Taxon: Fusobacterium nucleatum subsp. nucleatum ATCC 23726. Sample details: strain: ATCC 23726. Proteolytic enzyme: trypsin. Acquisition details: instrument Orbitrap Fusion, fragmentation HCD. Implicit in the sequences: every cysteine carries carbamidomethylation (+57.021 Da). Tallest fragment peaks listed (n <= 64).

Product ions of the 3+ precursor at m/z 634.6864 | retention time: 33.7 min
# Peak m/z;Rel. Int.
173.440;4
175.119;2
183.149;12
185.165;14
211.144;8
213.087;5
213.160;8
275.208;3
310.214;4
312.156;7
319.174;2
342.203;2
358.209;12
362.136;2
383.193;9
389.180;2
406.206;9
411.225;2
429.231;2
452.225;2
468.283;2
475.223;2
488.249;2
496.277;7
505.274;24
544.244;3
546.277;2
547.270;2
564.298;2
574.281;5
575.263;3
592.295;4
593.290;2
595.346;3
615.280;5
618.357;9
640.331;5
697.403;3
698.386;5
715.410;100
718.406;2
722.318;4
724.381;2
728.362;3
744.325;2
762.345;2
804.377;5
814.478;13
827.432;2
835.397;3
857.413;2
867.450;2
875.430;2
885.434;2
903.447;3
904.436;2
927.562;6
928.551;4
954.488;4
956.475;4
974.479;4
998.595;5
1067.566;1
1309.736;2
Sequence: LVESYPDVAIVPIVSSGR with an M+1 precursor
Probability: 0.90
Modified residues: none | Chemical formula: C86H141N21O27 | Intensity explained: 79% | Bond coverage: 14 of 17 | Precursor neutral mass: 1901.037 Da (M+1 peak)
Ions assigned: 175.119: y1, 183.149: internal PI-CO, 185.165: a2, 211.144: internal PI, 213.087: internal PD, 213.160: b2, 310.214: internal IVP, 312.156: internal PDV, 319.174: y3, 342.203: b3, 358.209: y7++, 383.193: internal PDVA, 389.180: y4-NH3, 406.206: y4, 411.225: b4-H2O, 429.231: b4, 488.249: y5-NH3, 496.277: internal PDVAI, 505.274: y5, 592.295: b5, 595.346: internal PDVAIV, 618.357: y6, 697.403: y7-H2O, 698.386: y7-NH3, 715.410: y7, 804.377: b7, 814.478: y8, 885.434: b8-H2O, 903.447: b8, 927.562: y9, 956.475: b9-H2O, 974.479: b9, 998.595: y10